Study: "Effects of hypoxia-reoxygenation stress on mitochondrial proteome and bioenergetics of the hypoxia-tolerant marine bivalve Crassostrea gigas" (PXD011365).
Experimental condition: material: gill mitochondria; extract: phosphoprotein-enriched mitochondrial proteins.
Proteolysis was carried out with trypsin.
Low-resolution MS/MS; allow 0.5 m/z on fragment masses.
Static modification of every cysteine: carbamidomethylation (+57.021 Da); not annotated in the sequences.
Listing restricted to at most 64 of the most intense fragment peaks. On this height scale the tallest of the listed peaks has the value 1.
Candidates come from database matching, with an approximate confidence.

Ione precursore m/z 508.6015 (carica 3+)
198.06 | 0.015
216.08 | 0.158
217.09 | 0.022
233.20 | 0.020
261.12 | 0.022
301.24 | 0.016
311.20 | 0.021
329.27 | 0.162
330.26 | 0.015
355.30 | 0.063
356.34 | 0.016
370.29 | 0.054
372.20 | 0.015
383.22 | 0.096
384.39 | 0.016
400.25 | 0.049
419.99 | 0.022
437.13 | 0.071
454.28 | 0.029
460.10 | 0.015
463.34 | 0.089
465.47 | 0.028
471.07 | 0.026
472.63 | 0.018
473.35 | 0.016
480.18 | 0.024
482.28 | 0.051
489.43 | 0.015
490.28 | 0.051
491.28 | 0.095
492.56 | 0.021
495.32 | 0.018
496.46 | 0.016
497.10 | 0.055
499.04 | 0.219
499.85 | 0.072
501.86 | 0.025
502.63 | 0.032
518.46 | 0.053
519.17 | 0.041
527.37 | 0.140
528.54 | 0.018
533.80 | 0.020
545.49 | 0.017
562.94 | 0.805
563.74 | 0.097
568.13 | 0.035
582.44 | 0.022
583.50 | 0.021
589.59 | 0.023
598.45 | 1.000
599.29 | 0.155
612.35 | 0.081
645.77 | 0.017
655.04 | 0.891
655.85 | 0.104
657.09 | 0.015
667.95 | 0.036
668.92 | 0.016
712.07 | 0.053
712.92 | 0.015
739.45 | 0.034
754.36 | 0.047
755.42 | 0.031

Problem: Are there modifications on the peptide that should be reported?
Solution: No, there is none to report.

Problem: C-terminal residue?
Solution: Arginine, written R.

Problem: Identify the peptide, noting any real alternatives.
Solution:
- TNLAAQSVGAHIGER	almost certain, 99%

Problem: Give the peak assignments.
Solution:
ion	m/z
b2+	216.08
b3-H2O+	311.20
b3+	329.27
y7++	370.29
b4-NH3+	383.22
b4-NH3+ iso1	384.39
b4+	400.25
y9++	463.34
y10++	527.37
y11++	562.94
y12++	598.45
y13++	655.04
y14++	712.07
y7+	739.45

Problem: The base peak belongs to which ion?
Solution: At m/z 598.45: y12++, corresponding to the last 12 residues (AAQSVGAHIGER), charge 2+.